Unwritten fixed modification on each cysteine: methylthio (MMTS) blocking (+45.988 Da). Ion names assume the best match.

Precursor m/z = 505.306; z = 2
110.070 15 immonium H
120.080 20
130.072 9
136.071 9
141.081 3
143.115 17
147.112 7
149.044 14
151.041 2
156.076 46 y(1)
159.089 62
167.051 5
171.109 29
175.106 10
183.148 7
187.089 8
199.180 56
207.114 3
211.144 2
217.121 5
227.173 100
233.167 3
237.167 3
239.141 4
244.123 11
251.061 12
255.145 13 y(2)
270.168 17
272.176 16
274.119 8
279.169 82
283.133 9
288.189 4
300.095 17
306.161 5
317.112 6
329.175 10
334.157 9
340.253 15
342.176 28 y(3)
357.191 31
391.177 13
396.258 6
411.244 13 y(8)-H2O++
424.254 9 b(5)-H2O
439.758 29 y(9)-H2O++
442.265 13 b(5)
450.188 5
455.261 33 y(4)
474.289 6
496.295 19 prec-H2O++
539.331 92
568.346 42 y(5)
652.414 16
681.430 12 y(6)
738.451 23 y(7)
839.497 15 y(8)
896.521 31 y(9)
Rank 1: LGTGLLLSVH 99%
PTMs: none; Elemental formula: C46H80N12O13; Backbone bonds with an ion: 9 of 9; Measured neutral mass: 1008.597 Da; Peptide ends: one end was not made by the enzyme; Order taken from the database: none

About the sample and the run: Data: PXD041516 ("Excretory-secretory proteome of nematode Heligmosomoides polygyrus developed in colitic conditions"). Sample from Heligmosomoides polygyrus bakeri. L4 larvae collected 6 days post infection, cultured in vitro by sex; excretory-secretory proteins trypsin digested; LC-MS/MS on LTQ Orbitrap Elite (HCD); Mascot search against NCBInr Nematoda. Digestion enzyme: trypsin. The measurements were made on LTQ Orbitrap Elite.